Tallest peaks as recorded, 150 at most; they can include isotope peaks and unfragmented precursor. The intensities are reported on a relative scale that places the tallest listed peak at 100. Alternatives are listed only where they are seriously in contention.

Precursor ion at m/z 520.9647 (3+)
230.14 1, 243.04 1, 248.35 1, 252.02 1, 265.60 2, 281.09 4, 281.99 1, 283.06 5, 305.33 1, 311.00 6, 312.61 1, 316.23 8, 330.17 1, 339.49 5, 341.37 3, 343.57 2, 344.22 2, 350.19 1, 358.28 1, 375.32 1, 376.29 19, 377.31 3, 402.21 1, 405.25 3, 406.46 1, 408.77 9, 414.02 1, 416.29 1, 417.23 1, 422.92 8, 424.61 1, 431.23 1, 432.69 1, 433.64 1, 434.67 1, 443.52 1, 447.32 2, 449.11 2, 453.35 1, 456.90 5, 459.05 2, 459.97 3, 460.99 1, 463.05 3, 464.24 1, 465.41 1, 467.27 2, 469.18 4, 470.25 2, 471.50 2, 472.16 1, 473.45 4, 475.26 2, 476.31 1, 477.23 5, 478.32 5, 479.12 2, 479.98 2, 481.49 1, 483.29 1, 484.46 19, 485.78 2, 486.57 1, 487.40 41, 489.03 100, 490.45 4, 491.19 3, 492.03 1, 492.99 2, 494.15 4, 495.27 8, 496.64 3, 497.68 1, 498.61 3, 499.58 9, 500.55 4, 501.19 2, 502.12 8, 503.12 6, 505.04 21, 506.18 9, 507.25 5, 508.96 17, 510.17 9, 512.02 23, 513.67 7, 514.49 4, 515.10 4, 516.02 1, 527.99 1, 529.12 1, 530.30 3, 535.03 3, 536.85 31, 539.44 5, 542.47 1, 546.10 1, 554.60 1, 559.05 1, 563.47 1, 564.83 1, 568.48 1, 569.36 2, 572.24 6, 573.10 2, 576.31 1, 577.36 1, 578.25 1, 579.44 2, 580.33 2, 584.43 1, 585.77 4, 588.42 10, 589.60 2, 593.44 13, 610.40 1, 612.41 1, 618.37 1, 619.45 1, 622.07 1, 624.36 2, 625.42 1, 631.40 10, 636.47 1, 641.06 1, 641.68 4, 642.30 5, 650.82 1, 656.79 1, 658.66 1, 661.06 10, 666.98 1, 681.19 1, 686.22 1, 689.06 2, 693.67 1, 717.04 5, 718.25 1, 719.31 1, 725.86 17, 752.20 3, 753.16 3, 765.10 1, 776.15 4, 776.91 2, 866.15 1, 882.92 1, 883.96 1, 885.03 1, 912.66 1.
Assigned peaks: y1+ (376.29), y1+ isotope (377.31), a2+ (467.27), b6++ (487.40), y2+ (489.03), b2+ (495.27), b7++ (536.85), y3+ (588.42), y3+ isotope (589.60), b8++ or y8-H2O++ (593.44)
Matches:
1. (tmt)-QHEGYEVLK(tmt), very strong
Elemental formula: C65[13C]8H115N15[15N]2O20
Error: +0.6 ppm
Share of listed intensity explained: 34%
Cleavages seen: 4 of 8
Organism: Homo sapiens
Neutral mass: 1559.872 Da
Order not shown by the fragments: Q1-H2, E3-E6

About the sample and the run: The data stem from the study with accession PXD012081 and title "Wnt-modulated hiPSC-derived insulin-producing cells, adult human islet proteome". Organism of origin: Homo sapiens. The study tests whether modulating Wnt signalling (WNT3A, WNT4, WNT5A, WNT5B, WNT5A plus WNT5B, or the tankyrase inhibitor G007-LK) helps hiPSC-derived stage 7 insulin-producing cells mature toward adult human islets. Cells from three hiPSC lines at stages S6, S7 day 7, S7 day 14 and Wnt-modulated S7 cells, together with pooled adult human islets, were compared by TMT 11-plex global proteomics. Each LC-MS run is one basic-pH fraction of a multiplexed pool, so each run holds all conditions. The protease here was trypsin. Instrument: Orbitrap Fusion; fragmentation: CID. Fragments were measured at unit resolution, so match them within 0.5 m/z.